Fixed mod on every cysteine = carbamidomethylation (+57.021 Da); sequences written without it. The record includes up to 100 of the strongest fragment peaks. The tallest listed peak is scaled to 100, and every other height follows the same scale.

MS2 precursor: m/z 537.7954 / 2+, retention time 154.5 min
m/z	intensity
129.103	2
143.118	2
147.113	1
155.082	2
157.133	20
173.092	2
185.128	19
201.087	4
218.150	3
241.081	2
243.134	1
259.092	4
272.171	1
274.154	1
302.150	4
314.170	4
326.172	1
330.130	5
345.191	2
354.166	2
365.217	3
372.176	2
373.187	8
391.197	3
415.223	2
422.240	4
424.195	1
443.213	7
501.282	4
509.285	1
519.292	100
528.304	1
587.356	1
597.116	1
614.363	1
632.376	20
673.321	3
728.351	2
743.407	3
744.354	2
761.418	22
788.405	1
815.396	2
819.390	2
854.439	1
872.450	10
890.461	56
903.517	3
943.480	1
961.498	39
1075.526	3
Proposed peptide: LAEEIPGFAK [0.99]
Mods: none
Formula: C50H79N11O15
Precursor mass error: +0.5 ppm
Intensity explained: 89%
Backbone bonds with an ion: 9 of 9
Precursor neutral mass: 1073.576 Da
Order not shown by the fragments: none
Matched peaks:
129.103	y1-18
147.113	y1
155.082	int PG
157.133	a2
173.092	int AE-28
185.128	b2
201.087	int AE
218.150	y2
241.081	int EE-18
243.134	int EI
259.092	int EE
302.150	int PGF
314.170	b3
330.130	int AEE
354.166	int EEI-18
365.217	y3
372.176	int EEI
373.187	int PGFA
422.240	y4
443.213	b4
519.292	y5
632.376	y6
743.407	y7-18
761.418	y7
872.450	y8-18
890.461	y8
943.480	y9-18
961.498	y9

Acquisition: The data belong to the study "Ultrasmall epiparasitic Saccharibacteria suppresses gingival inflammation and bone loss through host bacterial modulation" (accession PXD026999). organism=Schaalia odontolytica. The proteins were cleaved with trypsin. Analysis was carried out on Orbitrap Fusion.